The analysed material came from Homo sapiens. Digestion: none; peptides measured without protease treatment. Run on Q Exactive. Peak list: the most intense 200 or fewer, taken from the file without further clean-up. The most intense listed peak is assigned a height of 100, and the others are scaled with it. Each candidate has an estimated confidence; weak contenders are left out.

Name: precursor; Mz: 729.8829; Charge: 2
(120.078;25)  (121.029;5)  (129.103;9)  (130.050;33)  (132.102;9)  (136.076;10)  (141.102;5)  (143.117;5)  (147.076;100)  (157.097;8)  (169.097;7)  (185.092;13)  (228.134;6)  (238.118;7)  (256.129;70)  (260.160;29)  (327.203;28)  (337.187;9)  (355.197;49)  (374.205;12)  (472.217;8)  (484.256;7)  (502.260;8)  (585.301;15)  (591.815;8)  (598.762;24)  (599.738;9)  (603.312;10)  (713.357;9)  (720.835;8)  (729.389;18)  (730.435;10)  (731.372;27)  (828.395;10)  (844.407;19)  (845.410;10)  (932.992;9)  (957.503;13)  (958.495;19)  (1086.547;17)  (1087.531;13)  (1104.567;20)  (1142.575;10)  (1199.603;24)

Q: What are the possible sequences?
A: SPAVPFSGTIQGGLQ (confidence 0.99)

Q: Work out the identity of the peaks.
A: y1 (147.076); y2 (260.160); y4 (374.205); y5 (502.260); y11 (1104.567); b2 (185.092); b3 (256.129); b4 (355.197); b10 (957.503); b12 (1142.575); b13 (1199.603); y1-NH3 (130.050); y11-H2O (1086.547); y11-NH3 (1087.531); b3-H2O (238.118); b4-H2O (337.187); a2 (157.097); a3 (228.134); a4 (327.203); internal-PA-CO (141.102); internal-PA (169.097); internal-PFSGTI (603.312); imm F (120.078)

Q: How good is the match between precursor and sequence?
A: theoretical_mz=729.8830; error=-0.1 ppm.

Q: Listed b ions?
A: b2, b3, b4, b10, b12 and b13.

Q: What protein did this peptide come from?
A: Galectin-9B (LGALS9B, Q3B8N2), residues 12 to 26 (not unique: other genes encoding it, 2).